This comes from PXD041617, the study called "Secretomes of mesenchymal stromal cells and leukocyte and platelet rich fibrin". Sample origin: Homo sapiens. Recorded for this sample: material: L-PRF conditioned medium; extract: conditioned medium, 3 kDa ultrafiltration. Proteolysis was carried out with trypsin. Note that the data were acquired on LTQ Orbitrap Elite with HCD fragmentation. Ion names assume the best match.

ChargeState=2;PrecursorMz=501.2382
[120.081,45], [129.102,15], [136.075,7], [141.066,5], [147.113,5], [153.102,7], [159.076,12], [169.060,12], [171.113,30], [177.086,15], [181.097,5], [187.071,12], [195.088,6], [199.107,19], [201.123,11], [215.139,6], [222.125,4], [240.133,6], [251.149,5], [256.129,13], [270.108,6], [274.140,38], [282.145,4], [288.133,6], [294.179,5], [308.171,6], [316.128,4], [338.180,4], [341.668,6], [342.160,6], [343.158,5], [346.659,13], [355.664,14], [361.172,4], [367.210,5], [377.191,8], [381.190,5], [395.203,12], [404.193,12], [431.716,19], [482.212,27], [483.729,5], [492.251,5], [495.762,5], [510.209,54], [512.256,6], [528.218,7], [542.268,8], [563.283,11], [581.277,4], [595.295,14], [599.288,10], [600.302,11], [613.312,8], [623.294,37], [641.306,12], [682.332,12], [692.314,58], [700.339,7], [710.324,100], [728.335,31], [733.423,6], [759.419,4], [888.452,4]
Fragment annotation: 177.086 [y2]; 274.140 [y3]; 361.172 [y4]; 187.071 [b2]; 528.218 [b5]; 641.306 [b6]; 728.335 [b7]; 256.129 [y3-H2O]; 343.158 [y4-H2O]; 169.060 [b2-H2O]; 316.128 [b3-H2O]; 510.209 [b5-H2O]; 623.294 [b6-H2O]; 710.324 [b7-H2O]; 355.664 [b7-H2O++]; 404.193 [b8-H2O++]; 159.076 [a2]; 613.312 [a6]; 700.339 [a7]; 171.113 [int PT-CO]; 181.097 [int PT-H2O]; 195.088 [int GH]; 199.107 [int PT]; 201.123 [int LS]; 251.149 [int HL]; 308.171 [int GHL]; 338.180 [int HLS]; 395.203 [int GHLS]; 120.081 [F immonium]
ID: EGFGHLSPTG
How sure: 0.99
PTMs: none; Monoisotopic mass: 1000.4614 Da; Matched intensity: 62%; Backbone bonds with an ion: 5 of 9; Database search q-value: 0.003; Cleavage: one end was not made by the enzyme